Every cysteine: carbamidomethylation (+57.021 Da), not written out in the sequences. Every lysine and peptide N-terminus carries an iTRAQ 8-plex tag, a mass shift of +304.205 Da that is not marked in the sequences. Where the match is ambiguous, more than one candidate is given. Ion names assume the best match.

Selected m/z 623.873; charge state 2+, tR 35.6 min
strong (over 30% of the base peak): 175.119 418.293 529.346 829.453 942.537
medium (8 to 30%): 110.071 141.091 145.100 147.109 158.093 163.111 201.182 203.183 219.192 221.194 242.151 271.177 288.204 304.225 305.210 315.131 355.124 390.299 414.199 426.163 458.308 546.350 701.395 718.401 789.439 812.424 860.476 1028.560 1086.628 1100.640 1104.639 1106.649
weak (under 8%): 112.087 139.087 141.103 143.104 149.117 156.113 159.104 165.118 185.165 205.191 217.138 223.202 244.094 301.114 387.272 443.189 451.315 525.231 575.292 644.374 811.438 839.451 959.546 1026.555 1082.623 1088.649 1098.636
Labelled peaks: 175.119: y1, 288.204: y2, 387.272: y3, 458.308: y4, 529.346: y5, 644.374: y6, 701.395: y7, 829.453: y8, 418.293: b1, 546.350: b2, 718.401: b4, 789.439: b5, 860.476: b6, 959.546: b7, 158.093: y1-NH3, 271.177: y2-NH3, 811.438: y8-H2O, 812.424: y8-NH3, 390.299: a1, 242.151: int. AAV, 244.094: int. GDA, 301.114: int. QGD, 315.131: int. GDAA, 112.087: R-NH3 immonium
Plausible peptides: {"LQGDAAVLR": 0.99}
Modified residues: only the fixed ones | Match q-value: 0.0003 | Stretches of unproven order: none

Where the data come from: The sample derives from Capra hircus. Conditions of this sample: strain: Anhui white goat; material: ovary; itraq mix: prepubertal and pubertal ovaries. Enzyme: trypsin. Acquired on Q Exactive HF.